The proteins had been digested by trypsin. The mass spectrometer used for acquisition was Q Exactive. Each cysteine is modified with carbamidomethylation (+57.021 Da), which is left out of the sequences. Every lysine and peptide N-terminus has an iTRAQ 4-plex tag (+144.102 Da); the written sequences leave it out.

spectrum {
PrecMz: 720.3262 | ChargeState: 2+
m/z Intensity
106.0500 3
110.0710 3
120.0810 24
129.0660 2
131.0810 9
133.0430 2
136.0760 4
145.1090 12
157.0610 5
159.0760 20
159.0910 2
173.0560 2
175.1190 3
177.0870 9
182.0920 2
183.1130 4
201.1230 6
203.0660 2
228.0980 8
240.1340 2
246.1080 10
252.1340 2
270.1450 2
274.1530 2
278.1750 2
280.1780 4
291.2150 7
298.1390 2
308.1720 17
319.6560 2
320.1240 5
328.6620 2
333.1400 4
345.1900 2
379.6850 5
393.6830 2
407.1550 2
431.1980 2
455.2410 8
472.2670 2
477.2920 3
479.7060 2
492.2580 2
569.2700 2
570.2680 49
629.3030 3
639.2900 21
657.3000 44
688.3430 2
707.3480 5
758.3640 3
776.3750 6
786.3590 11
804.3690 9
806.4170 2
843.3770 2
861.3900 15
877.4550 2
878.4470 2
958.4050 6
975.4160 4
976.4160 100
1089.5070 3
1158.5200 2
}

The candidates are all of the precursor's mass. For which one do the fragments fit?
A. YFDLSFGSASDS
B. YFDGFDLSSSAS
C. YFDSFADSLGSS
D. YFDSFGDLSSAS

YFDSFGDLSSAS, choice D.

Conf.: secure
Marked peaks: 106.0500 y1, 177.0870 y2, 308.1720 b1, 455.2410 b2, 570.2680 b3, 657.3000 b4, 804.3690 b5, 861.3900 b6, 976.4160 b7, 1089.5070 b8, 159.0760 y2-H2O, 246.1080 y3-H2O, 333.1400 y4-H2O, 639.2900 b4-H2O, 786.3590 b5-H2O, 843.3770 b6-H2O, 958.4050 b7-H2O, 1158.5200 b9-H2O, 280.1780 a1, 629.3030 a4, 776.3750 a5, 173.0560 int(GD), 183.1130 int(LS-H2O), 201.1230 int(LS), 203.0660 int(DS), 320.1240 int(FGD), 407.1550 int(DSFG), 120.0810 F immonium, 136.0760 Y immonium, 145.1090 whole tag